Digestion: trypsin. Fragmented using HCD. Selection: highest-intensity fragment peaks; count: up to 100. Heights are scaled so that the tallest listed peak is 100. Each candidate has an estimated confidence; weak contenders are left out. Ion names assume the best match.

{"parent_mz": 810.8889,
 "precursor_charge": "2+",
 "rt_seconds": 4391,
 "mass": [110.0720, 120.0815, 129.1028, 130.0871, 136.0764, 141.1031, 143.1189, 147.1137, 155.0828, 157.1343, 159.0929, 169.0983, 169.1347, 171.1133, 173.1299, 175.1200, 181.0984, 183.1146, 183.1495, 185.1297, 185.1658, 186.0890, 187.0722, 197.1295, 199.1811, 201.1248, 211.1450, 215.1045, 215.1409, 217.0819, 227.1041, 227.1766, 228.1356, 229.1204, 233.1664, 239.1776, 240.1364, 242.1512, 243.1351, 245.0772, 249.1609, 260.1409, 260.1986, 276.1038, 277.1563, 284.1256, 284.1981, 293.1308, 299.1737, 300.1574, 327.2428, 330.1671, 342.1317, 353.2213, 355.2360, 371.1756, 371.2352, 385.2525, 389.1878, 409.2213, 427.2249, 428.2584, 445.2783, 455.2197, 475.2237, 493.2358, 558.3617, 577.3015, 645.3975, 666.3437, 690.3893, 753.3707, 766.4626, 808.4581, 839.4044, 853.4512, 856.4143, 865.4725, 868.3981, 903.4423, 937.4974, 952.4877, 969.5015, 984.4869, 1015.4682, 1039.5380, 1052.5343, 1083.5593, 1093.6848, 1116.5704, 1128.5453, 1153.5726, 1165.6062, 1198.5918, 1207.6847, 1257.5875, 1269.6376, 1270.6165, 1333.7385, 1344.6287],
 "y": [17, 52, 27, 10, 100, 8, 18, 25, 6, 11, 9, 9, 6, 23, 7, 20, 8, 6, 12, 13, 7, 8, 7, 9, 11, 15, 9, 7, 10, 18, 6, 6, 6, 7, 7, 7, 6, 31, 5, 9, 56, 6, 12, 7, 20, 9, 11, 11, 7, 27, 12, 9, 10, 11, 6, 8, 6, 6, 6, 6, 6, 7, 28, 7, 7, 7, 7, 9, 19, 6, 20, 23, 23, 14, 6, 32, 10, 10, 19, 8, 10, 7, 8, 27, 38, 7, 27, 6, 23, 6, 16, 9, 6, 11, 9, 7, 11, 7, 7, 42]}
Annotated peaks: 120.08 imm F, 136.08 imm Y, 159.09 imm W, 175.12 y1, 249.16 a2, 277.16 b2, 330.17 internal ISE, 409.22 y3, 475.22 b4-H2O, 493.24 b4, 666.34 y5, 753.37 b6, 868.40 b7, 1015.47 y8, 1128.55 y9, 1257.59 y10, 1344.63 y11
Rank 1: YISEIFDSWASFR
Confidence: 99%
Also possible: -
Mods: none
Elemental formula: C77H105N17O22
Calculated monoisotopic mass: 1619.7620 Da
Precursor mass error: +0.8 ppm
Explained intensity: 32%
Cleavages seen: 9 of 12
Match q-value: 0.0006